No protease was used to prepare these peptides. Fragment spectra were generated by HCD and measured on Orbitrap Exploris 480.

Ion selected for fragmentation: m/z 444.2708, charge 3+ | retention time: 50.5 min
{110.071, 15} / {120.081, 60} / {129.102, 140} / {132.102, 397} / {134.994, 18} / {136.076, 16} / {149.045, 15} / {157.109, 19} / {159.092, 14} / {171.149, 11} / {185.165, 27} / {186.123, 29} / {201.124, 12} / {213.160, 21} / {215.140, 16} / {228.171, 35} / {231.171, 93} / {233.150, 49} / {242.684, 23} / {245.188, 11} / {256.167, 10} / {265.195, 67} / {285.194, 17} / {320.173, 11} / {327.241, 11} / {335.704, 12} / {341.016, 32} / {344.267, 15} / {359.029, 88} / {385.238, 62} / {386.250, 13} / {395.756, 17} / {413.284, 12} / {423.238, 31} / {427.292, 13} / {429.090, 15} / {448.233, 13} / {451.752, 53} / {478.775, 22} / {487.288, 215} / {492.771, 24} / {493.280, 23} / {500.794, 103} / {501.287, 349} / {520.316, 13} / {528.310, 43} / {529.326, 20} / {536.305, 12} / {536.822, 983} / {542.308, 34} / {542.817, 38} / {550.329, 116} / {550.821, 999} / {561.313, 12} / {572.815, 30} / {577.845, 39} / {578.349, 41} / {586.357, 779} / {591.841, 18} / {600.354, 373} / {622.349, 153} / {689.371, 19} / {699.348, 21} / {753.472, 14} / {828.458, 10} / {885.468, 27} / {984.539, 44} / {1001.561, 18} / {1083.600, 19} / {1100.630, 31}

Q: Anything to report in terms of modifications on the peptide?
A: No.

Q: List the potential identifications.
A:
  RYQLQRGVVVL | secure

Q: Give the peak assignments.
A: [(132.102, "y1"), (136.076, "imm. Y"), (213.160, "y2-H2O"), (231.171, "y2"), (256.167, "internal-GVV"), (320.173, "b2"), (423.238, "b6^2+"), (448.233, "b3"), (451.752, "b7^2+"), (492.771, "b8-NH3^2+"), (501.287, "b8^2+"), (542.308, "b9-NH3^2+"), (550.821, "b9^2+"), (561.313, "b4"), (591.841, "b10-NH3^2+"), (600.354, "b10^2+"), (689.371, "b5"), (753.472, "y7-NH3"), (828.458, "b6-NH3"), (885.468, "b7-NH3"), (984.539, "b8-NH3"), (1001.561, "b8"), (1083.600, "b9-NH3"), (1100.630, "b9")]

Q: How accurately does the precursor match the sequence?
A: Since the calculated m/z is 444.2700, the error works out to +1.9 ppm.